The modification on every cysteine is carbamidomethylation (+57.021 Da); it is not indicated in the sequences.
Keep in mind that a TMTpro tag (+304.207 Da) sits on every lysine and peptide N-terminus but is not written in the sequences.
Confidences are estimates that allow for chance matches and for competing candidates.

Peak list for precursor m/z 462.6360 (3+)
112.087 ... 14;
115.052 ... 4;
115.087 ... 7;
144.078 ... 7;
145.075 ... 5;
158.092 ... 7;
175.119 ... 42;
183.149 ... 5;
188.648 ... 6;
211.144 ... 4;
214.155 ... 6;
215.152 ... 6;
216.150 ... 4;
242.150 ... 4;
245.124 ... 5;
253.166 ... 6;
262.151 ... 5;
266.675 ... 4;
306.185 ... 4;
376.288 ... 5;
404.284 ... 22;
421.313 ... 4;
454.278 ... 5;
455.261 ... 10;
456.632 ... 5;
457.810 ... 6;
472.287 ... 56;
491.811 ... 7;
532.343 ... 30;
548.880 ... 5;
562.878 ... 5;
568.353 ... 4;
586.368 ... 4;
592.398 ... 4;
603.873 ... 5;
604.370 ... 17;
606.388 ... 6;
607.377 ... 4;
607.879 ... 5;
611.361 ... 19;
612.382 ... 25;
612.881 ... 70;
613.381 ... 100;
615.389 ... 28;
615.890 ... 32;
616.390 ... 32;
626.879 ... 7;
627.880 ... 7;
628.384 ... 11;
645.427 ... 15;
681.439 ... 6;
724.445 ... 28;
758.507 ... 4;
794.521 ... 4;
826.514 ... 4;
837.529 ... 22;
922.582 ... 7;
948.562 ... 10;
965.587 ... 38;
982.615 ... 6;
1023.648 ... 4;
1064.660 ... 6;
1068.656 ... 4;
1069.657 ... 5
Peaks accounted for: 175.119 y1 | 262.151 y2 | 472.287 y4 | 628.384 y5 | 982.615 y8 | 491.811 y8^2 | 404.284 b1 | 532.343 b2 | 645.427 b3 | 758.507 b4 | 457.810 b5^2 | 562.878 b7^2 | 606.388 b8^2 | 158.092 y1-NH3 | 245.124 y2-NH3 | 454.278 y4-H2O | 455.261 y4-NH3 | 611.361 y5-NH3 | 306.185 y5-NH3^2 | 724.445 y6-NH3 | 837.529 y7-NH3 | 965.587 y8-NH3 | 376.288 a1 | 456.632 precursor-H2O^3 | 183.149 PL-CO internal | 211.144 PL internal | 214.155 QL-CO internal | 242.150 QL internal | 112.087 imm R-NH3
ID: VQLLRPLSR (99%)
Mass error: +1.6 ppm | Matched intensity: 47% | Source protein: Chondroitin sulfate synthase 2 (CHPF, Q8IZ52) | Position in protein: 485-493 | Taxon: Homo sapiens | Neutral mass: 1384.886 Da | Order not fixed by the main ion series: P6-L7

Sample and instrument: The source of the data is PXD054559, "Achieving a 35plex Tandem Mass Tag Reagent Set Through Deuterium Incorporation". The sample material stems from Homo sapiens. The sample: material: cells. Proteolytic enzyme: trypsin. Precursor fragmentation: HCD.